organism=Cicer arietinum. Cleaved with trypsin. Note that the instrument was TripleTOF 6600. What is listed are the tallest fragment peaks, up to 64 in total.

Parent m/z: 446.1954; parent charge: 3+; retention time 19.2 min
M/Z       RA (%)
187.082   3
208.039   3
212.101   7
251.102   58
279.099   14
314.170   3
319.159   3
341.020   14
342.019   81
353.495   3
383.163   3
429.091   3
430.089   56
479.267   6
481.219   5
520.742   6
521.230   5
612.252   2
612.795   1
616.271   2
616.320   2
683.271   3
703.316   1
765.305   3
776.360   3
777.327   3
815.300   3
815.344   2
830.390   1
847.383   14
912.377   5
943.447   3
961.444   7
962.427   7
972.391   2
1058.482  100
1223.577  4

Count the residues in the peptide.
The peptide has 11 residues.

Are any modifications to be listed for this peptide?
Yes, namely carbamidomethylation on C6.

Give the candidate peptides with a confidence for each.
DYPNAC[Carbamidomethyl]HNAFK, high, 99%

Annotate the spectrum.
1058.48 (y9) | 251.10 (a2) | 279.10 (b2) | 847.38 (y7) | 961.44 (y8) | 479.27 (y4) | 481.22 (y8^2+) | 521.23 (y9-17^2+) | 776.36 (y6) | 616.32 (y5)

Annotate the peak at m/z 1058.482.
m/z 1058.482 is identified as y9, representing the last 9 residues (PNACHNAFK), charge 1+.

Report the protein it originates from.
Cell wall / vacuolar inhibitor of fructosidase 2 (LOC101509198, A0A1S2YCS6), residues 137 to 147.

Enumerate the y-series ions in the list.
y4, y5, y6, y7, y8 and y9.